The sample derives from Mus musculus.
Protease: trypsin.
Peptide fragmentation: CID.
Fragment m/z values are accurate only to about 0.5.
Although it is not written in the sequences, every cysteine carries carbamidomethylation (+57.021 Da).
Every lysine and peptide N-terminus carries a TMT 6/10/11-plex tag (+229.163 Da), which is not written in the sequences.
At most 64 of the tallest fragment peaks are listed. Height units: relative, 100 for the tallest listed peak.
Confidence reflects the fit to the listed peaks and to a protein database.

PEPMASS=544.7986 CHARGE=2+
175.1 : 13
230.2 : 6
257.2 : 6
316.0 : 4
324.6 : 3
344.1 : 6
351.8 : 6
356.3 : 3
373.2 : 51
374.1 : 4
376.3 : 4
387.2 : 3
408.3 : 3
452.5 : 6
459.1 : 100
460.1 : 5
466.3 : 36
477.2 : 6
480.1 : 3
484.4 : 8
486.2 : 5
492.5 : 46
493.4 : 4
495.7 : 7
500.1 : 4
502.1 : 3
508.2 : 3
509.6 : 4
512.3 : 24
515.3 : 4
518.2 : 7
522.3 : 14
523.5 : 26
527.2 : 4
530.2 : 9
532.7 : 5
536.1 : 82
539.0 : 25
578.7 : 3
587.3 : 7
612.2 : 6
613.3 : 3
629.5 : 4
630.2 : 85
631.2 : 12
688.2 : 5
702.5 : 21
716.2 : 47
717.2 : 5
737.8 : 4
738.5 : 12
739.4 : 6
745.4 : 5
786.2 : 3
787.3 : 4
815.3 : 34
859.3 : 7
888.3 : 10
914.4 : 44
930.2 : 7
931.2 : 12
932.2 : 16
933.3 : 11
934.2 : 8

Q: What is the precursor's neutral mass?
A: Take the m/z, subtract 1.00728, multiply what remains by 2, and you get 1087.583 Da.

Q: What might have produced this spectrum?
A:
  NDQEVVR	secure, 99%

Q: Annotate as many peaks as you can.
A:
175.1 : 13 y1
230.2 : 6 ?
257.2 : 6 ?
316.0 : 4 ?
324.6 : 3 ?
344.1 : 6 b1
351.8 : 6 ?
356.3 : 3 ?
373.2 : 51 y3 or y6++
374.1 : 4 ?
376.3 : 4 ?
387.2 : 3 ?
408.3 : 3 ?
452.5 : 6 ?
459.1 : 100 b2
460.1 : 5 b2 M+1
466.3 : 36 ?
477.2 : 6 ?
480.1 : 3 ?
484.4 : 8 ?
486.2 : 5 ?
492.5 : 46 ?
493.4 : 4 ?
495.7 : 7 ?
500.1 : 4 ?
502.1 : 3 y4
508.2 : 3 ?
509.6 : 4 ?
512.3 : 24 ?
515.3 : 4 ?
518.2 : 7 ?
522.3 : 14 ?
523.5 : 26 ?
527.2 : 4 ?
530.2 : 9 ?
532.7 : 5 ?
536.1 : 82 prec-H2O++
539.0 : 25 ?
578.7 : 3 ?
587.3 : 7 b3
612.2 : 6 y5-H2O
613.3 : 3 ?
629.5 : 4 ?
630.2 : 85 y5
631.2 : 12 y5 M+1
688.2 : 5 a4
702.5 : 21 ?
716.2 : 47 b4
717.2 : 5 b4 M+1
737.8 : 4 ?
738.5 : 12 ?
739.4 : 6 ?
745.4 : 5 y6
786.2 : 3 ?
787.3 : 4 ?
815.3 : 34 b5
859.3 : 7 ?
888.3 : 10 ?
914.4 : 44 b6
930.2 : 7 ?
931.2 : 12 ?
932.2 : 16 ?
933.3 : 11 ?
934.2 : 8 ?

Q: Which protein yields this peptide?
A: Nestin (Nes, Q6P5H2), residues 1077 to 1083.

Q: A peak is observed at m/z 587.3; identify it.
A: The annotation at m/z 587.3 is b3, which stands for the first 3 residues (NDQ), charge 1+.